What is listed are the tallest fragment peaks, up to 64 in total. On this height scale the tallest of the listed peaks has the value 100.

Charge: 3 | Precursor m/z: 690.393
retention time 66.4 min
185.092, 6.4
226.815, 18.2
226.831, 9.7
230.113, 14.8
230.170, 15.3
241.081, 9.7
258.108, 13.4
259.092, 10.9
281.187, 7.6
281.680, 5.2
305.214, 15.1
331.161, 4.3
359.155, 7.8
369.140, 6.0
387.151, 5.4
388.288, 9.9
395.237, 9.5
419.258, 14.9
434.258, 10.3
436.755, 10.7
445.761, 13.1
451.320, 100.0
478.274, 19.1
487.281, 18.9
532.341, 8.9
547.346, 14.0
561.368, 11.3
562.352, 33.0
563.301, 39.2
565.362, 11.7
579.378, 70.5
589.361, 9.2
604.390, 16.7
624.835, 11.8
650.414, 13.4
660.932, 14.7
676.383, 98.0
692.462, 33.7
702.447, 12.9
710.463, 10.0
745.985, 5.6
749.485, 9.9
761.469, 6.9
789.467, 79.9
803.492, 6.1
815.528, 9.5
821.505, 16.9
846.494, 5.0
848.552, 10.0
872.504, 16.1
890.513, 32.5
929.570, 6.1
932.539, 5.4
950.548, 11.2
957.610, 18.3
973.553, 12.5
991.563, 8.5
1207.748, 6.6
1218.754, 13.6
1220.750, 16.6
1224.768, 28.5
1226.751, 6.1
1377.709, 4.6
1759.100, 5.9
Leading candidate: (+304.21)-EELLTTQEELQK(+304.21)
Match confidence: 0.99
Mods: a TMTpro tag on the N-terminus and a TMTpro tag on K12
Bond coverage: 11 of 11
Observed mass: 2068.157 Da
Residues whose order the peaks leave open: none
Peaks accounted for:
m/z 230.113: int TQ
m/z 241.081: int EE-H2O
m/z 258.108: int QE
m/z 259.092: int EE
m/z 281.680: y2-NH3(2+)
m/z 305.214: whole tag
m/z 331.161: int TTQ
m/z 359.155: int TQE
m/z 369.140: int QEE-H2O
m/z 387.151: int QEE
m/z 434.258: b1
m/z 451.320: y1
m/z 561.368: y2-H2O
m/z 562.352: y2-NH3
m/z 563.301: b2
m/z 579.378: y2
m/z 676.383: b3
m/z 692.462: y3
m/z 761.469: a4
m/z 789.467: b4
m/z 803.492: y4-H2O
m/z 821.505: y4
m/z 872.504: b5-H2O
m/z 890.513: b5
m/z 932.539: y5-H2O
m/z 950.548: y5
m/z 973.553: b6-H2O
m/z 991.563: b6
m/z 1377.709: b9

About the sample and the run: Enzyme used for proteolysis: trypsin. The mass spectrometer used for acquisition was Orbitrap Fusion Lumos.